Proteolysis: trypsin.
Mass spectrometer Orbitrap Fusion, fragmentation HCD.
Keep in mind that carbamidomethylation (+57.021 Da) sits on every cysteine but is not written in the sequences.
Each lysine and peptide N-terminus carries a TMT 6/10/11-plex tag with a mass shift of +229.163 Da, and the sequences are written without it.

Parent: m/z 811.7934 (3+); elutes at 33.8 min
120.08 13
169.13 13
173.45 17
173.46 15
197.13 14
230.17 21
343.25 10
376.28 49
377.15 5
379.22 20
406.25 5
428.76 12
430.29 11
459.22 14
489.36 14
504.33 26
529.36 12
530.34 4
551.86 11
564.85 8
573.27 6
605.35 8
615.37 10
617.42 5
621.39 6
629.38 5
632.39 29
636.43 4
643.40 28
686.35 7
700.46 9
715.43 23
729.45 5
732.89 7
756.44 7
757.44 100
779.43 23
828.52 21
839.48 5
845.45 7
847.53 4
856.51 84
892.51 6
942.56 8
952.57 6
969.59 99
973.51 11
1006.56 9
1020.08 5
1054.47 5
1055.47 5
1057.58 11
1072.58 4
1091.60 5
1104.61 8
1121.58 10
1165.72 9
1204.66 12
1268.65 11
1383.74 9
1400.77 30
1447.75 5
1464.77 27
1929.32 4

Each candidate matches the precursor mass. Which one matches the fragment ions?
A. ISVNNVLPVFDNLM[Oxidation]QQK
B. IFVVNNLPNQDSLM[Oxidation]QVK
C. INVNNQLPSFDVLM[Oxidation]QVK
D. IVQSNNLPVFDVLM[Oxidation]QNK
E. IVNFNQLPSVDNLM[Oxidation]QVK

Best fit: A
The b and y ions that match come to 18 for A, 2 for B, 2 for C, 2 for D and 2 for E.

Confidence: secure
Assignments: 757.44 = b5; 969.59 = b7; 856.51 = b6; 376.28 = y1; 1400.77 = y10-CH4SO; 632.39 = y3; 643.40 = b4; 1464.77 = y10; 504.33 = y2; 715.43 = y4-CH4SO; 779.43 = y4; 828.52 = a6; 230.17 = cleaved tag; 459.22 = internal PVFD; 197.13 = internal PV; 120.08 = F immonium; 169.13 = internal PV-CO; 1204.66 = y8-CH4SO; 529.36 = b3; 430.29 = b2; 1268.65 = y8; 1057.58 = y7-CH4SO; 343.25 = b1; 615.37 = y3-NH3; 1121.58 = y7; 1006.56 = y6; 1165.72 = b9; 942.56 = y6-CH4SO; 686.35 = internal PVFDNL; 732.89 = y10^2; 892.51 = y5; 952.57 = b7-NH3; 573.27 = internal PVFDN; 729.45 = a5; 377.15 = internal FDN; 1447.75 = y10-NH3; 839.48 = b6-NH3
Apparently also in the isolation window: GQLTTDQVFPYPSVLNEEQTQFLK [z=4] - 489.36 = y2; 629.38 = b4; 636.43 = y3; 845.45 = b6; 973.51 = b7; 1072.58 = b8